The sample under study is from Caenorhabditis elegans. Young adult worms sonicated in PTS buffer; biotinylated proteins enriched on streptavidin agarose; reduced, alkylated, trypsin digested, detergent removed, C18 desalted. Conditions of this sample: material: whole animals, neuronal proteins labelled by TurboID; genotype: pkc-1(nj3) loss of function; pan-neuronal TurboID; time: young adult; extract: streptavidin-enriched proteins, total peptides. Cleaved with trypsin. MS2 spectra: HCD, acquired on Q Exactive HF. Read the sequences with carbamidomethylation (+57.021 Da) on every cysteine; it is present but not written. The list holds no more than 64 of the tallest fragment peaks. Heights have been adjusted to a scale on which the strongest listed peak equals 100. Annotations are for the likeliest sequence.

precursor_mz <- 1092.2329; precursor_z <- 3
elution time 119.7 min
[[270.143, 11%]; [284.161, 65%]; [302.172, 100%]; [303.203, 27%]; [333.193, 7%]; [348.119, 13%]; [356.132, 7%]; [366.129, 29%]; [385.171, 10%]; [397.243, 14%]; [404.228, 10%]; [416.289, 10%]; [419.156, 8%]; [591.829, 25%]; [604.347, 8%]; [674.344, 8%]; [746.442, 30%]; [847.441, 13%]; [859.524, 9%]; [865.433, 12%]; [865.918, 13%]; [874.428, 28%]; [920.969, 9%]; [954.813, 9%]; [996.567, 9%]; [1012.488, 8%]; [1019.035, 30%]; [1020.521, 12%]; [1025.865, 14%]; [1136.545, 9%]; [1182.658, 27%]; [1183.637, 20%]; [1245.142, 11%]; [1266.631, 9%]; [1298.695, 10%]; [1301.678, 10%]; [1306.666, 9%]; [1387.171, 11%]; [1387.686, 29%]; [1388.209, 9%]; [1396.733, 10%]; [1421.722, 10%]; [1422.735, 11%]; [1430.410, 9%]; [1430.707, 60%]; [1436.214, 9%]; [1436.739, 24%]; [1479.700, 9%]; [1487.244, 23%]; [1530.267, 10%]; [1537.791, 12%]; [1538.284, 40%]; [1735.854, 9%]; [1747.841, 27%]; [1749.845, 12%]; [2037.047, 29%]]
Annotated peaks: [(284.161, "b_3-H2O+"), (302.172, "b_3+"), (303.203, "y_3+"), (397.243, "b_4-H2O+"), (416.289, "y_4+"), (591.829, "y_11++"), (674.344, "b_7+"), (746.442, "y_7+"), (859.524, "y_8+"), (920.969, "y_17++"), (996.567, "y_9+"), (1019.035, "y_19++"), (1182.658, "y_11+"), (1306.666, "b_25-H2O++"), (1396.733, "y_13+"), (1421.722, "y_27-H2O++"), (1430.707, "y_27++"), (1487.244, "y_28++"), (1537.791, "y_29++"), (1538.284, "y_29++ isotope"), (2037.047, "y_19+")]
Leading candidate: TVTISGDLNLSHPVN[Deamidated]SIEVDGEHITTQIVGK
Est. probability: 85%
Other candidates: none of these, probability 15%
Molecular formula: C141H232N38O51
Calculated mass: 3273.6729 Da
Precursor error: +1.2 ppm
Bonds covered: 13 of 30
Protein: Propionyl-CoA carboxylase alpha chain, mitochondrial (pcca-1, Q19842)
Organism: Caenorhabditis elegans
Precursor neutral mass: 3273.677 Da
Order not fixed by the main ion series: T1-V2, S5-D7, L8-H12, P13-V14, N15-E18, V19-D20, G21-E22, T25-Q27, V29-K31